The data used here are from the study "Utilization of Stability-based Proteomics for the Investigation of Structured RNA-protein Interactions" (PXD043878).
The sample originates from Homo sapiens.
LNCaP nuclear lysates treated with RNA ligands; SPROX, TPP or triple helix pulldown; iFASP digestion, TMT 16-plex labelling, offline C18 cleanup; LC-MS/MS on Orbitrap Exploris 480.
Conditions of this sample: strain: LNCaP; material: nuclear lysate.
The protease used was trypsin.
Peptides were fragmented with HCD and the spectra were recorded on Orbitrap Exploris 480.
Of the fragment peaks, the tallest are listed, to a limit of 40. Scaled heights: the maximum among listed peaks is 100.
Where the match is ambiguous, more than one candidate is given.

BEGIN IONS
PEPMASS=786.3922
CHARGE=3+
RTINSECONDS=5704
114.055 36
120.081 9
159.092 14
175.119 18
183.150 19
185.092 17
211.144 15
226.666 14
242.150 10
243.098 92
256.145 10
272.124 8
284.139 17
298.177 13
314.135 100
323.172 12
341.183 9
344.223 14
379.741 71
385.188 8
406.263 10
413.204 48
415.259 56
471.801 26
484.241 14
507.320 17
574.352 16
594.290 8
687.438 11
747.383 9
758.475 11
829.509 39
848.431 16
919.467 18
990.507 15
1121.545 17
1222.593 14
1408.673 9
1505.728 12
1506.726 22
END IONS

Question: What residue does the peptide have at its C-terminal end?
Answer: Arginine, i.e. R.

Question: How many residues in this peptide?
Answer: Number of residues: 22.

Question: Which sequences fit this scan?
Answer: (+42.01)-AEAVAAPISPWTMAATIQAMER
Match confidence: 99%

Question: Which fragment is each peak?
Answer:
114.055	b1
159.092	Imm-W
175.119	y1
183.150	int(PI-CO)
185.092	int(SP)
211.144	int(PI)
242.150	int(IQ)
243.098	b2
256.145	int(PW-CO)
284.139	int(PW)
298.177	int(PIS)
314.135	b3
385.188	int(PWT)
413.204	b4
484.241	b5
747.383	y6
848.431	y7
919.467	y8
990.507	y9
1121.545	y10
1222.593	y11
1408.673	y12
1505.728	y13
1506.726	y13 M+1

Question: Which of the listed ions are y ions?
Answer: y1, y6, y7, y8, y9, y10, y11, y12 and y13.

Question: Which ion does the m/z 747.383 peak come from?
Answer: It is y6 at m/z 747.383: the last 6 residues (IQAMER), charge 1+.

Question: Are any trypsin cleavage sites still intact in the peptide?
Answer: Zero missed sites.

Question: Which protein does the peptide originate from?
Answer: Zinc finger protein 746 (ZNF746, Q6NUN9), residues 2 to 23.